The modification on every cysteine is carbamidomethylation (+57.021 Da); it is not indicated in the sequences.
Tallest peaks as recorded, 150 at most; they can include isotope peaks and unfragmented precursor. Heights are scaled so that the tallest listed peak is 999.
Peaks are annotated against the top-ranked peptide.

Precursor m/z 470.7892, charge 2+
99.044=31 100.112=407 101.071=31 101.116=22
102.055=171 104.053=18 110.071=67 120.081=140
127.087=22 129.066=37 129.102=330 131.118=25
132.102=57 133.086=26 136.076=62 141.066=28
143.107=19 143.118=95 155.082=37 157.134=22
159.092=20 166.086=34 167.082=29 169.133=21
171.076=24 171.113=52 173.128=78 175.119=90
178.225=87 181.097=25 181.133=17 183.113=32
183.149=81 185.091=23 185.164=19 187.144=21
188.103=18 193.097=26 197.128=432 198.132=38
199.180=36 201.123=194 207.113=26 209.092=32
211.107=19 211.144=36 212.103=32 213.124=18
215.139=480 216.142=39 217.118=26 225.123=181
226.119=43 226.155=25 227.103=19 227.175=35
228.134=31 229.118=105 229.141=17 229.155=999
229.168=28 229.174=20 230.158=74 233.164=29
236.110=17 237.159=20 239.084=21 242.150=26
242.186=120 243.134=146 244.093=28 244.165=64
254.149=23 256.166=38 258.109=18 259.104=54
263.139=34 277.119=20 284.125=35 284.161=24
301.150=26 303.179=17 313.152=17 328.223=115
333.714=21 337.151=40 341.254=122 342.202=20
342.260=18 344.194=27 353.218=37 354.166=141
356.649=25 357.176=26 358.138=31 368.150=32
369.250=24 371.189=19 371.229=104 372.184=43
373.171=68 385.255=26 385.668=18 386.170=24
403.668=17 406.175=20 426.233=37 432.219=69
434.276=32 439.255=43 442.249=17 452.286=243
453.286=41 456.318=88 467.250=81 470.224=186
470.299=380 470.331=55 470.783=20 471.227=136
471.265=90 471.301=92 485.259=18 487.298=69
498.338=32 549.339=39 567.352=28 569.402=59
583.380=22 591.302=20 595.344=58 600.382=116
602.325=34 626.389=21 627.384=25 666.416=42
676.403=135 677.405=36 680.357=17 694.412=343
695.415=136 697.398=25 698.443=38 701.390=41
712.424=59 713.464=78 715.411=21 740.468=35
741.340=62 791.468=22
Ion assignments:
132.102,y1 +L
229.155,y2 +P
328.223,y3 +V
456.318,y4 +K
569.402,y5 +L
698.443,y6 +E
243.134,b2 +EL
485.259,b4 +EL
712.424,b6 +KV
211.144,y2-H2O
225.123,b2-H2O
354.166,b3-H2O
467.250,b4-H2O
595.344,b5-H2O
694.412,b6-H2O
791.468,b7-H2O
102.055,a1
215.139,a2
341.254,LKV internal
353.218,ELK-H2O internal
371.229,ELK internal
470.299,ELKV internal
216.142,a2 iso1
230.158,y2 iso1
342.260,LKV internal iso1
695.415,b6-H2O iso1
Sequences that fit: {"ELELKVPL": "99%"}
Calculated monoisotopic mass: 939.5641 Da | Precursor error: -0.3 ppm | Matched intensity: 39% | Backbone bonds with an ion: 6 of 7 | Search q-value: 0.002 | Protein match: Succinate--CoA ligase [GDP-forming] subunit beta, mitochondrial (SUCLG2, Q96I99) | Taxon: Homo sapiens | Precursor neutral mass: 939.564 Da | Specificity: one end was not made by the enzyme | Residues whose order the peaks leave open: E1-L2

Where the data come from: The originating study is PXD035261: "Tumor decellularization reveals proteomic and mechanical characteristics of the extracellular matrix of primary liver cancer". The origin of the sample is Homo sapiens. The digestion used trypsin. The mass spectrometer used was Orbitrap Fusion Lumos, with HCD as the fragmentation method.